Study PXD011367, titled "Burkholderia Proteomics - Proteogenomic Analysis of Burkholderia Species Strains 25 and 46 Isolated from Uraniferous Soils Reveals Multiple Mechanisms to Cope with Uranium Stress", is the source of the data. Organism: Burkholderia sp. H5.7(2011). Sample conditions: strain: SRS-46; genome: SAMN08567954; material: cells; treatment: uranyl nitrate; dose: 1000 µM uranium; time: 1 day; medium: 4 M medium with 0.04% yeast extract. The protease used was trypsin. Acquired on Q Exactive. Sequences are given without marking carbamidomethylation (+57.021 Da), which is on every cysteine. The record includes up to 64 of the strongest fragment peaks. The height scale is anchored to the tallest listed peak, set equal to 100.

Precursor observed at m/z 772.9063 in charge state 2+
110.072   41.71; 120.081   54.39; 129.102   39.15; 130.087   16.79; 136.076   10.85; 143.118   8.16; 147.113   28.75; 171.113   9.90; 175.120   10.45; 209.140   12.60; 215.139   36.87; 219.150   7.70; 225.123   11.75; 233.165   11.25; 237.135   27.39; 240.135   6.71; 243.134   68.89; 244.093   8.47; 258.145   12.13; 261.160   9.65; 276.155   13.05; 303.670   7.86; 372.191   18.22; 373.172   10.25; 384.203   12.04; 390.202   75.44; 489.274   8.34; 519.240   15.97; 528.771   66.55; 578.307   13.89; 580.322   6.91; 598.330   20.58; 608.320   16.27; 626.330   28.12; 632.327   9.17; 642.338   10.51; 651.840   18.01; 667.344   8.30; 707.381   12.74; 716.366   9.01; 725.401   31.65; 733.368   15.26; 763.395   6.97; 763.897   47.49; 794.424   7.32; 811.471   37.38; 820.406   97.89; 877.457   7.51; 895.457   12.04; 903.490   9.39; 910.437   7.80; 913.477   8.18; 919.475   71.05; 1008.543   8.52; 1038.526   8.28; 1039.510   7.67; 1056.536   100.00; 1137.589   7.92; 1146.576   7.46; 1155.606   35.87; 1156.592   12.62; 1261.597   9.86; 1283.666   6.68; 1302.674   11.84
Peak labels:
mz,ion
110.072,imm(H)
120.081,imm(F)
129.102,y1-18
130.087,y1-17
147.113,y1
209.140,internal VH-28
215.139,a2
225.123,b2-18
233.165,internal LF-28
237.135,internal VH
243.134,b2
244.093,internal EN
258.145,y2-18
261.160,internal LF
276.155,y2
372.191,b3-18
373.172,y3-17
384.203,internal FVH
390.202,b3
489.274,b4
519.240,y4
528.771,y9(2+)
578.307,b10(2+)
608.320,b5-18
626.330,b5
632.327,y5
651.840,y11(2+)
707.381,b6-18
725.401,b6
733.368,y6
763.897,prec-18(2+)
794.424,b7-18
820.406,y7
913.477,b8
919.475,y8
1008.543,b9-18
1038.526,y9-18
1039.510,y9-17
1056.536,y9
1137.589,b10-18
1155.606,b10
1302.674,y11
Best candidate: ELFVHVSTLENEK
Certainty: 99%
Other candidates: none
PTMs: none
Calculated mass: 1543.7882 Da
Error: +6.4 ppm
Share of listed intensity explained: 83%
Bond coverage: 11 of 12
Precursor neutral mass: 1543.798 Da
Order not shown by the fragments: E1-L2